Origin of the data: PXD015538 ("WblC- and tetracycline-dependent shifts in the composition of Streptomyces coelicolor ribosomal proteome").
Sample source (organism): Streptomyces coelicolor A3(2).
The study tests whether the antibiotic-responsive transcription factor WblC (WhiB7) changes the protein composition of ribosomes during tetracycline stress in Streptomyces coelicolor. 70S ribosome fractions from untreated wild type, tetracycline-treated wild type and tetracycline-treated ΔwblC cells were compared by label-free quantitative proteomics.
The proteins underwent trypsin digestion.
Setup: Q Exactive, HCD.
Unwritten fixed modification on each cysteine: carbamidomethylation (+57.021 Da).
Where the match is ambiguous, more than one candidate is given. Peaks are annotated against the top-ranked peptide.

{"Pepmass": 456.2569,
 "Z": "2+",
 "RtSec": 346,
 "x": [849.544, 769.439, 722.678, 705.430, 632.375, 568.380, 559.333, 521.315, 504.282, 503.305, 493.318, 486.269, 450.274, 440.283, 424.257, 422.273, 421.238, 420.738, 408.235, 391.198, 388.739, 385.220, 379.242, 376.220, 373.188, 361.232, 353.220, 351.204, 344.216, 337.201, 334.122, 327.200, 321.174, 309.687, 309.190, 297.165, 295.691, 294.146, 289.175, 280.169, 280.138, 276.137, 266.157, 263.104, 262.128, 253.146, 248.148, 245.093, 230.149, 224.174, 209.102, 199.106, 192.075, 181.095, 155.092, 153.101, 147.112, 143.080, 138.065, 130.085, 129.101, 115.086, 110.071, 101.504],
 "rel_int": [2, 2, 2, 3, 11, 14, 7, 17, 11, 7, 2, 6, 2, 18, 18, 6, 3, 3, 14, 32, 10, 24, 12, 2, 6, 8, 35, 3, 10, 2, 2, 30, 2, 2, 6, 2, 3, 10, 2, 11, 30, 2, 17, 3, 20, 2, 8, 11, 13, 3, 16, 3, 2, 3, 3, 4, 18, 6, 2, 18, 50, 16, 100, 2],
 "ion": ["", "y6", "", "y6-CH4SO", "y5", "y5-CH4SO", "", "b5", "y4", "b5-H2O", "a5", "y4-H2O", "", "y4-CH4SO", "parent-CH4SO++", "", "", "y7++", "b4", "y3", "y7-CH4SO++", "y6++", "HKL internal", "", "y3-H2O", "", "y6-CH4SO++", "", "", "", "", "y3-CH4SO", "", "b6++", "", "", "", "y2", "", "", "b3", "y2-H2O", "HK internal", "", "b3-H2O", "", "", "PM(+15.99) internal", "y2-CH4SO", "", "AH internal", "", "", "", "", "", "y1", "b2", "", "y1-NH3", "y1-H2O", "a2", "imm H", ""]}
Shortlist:
* AAHKLPM(+15.99)K, probability 99%
PTMs: oxidation on M7
Theoretical neutral mass: 910.5059 Da
Share of listed intensity explained: 84%
Cleavages seen: 7 of 7